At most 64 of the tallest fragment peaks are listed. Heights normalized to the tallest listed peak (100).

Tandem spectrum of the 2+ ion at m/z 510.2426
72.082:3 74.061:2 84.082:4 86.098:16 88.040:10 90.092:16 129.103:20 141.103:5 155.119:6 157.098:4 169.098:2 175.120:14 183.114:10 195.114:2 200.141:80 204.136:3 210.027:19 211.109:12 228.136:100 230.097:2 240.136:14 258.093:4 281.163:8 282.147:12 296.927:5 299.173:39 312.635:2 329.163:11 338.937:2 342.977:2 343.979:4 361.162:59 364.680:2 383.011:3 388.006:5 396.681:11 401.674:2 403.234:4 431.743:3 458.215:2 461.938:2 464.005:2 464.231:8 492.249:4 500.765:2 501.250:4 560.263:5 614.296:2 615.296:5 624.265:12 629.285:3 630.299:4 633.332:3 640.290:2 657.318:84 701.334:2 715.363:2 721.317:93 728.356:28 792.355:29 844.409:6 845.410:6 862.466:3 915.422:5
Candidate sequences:
  NLAPC(+57.02)AM(+15.99)AR [0.99]
PTMs: carbamidomethylation on C5 and oxidation on M7
Mass error: +1.8 ppm
Bond coverage: 5 of 8
Observed mass: 1018.471 Da
Residues whose order the peaks leave open: N1-L2, A6-A8
Marked peaks:
228.136	b2+
721.317	y6+
657.318	y6-CH4SO+
200.141	a2+
361.162	y6++
299.173	b3+
792.355	y7+
728.356	y7-CH4SO+
86.098	imm. L/I
175.120	y1+
282.147	b3-NH3+
624.265	y5+
211.109	b2-NH3+
329.163	y6-CH4SO++
396.681	y7++
281.163	b3-H2O+
464.231	y4+
141.103	int(AP-CO)
560.263	y5-CH4SO+
258.093	int(PC(+57.02))
169.098	int(AP)
312.635	y5++
230.097	int(PC(+57.02)-CO)
364.680	y7-CH4SO++

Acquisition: Protease used: trypsin. MS/MS acquired on Q Exactive.